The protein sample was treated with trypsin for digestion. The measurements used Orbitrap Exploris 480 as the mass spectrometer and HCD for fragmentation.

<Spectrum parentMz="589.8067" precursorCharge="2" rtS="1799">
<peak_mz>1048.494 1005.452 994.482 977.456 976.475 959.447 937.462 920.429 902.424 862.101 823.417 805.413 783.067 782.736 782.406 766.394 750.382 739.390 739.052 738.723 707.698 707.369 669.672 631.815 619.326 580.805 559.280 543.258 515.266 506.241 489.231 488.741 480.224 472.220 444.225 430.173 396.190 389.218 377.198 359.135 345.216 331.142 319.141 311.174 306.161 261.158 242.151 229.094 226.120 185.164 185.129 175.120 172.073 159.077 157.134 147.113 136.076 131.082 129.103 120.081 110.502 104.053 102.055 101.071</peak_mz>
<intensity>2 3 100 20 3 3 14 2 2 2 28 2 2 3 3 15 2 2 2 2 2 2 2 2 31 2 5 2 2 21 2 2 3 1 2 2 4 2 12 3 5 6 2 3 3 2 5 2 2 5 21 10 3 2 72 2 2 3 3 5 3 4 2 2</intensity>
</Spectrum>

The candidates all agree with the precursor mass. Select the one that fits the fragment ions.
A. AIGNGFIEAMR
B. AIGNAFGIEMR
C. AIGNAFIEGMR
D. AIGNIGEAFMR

Answer: A (AIGNGFIEAMR). Counting the matched b and y ions gives 11 for A, 7 for B, 7 for C and 7 for D.

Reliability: confident
Peak identities: y1 +R 175.12 | y2 +M 306.16 | y3 +A 377.20 | y4 +E 506.24 | y5 +I 619.33 | y6 +F 766.39 | y7 +G 823.42 | y8 +N 937.46 | y9 +G 994.48 | b2 +AI 185.13 | b3 +G 242.15 | y7-H2O 805.41 | y8-NH3 920.43 | y9-H2O 976.48 | y9-NH3 977.46 | y9-H2O++ 488.74 | y9-NH3++ 489.23 | b5-NH3 396.19 | b6-NH3 543.26 | a2 157.13 | p-H2O++ 580.81 | int(GN) 172.07 | int(GNG) 229.09 | int(NGF) 319.14 | Imm-E 102.06 | Imm-M 104.05 | Imm-F 120.08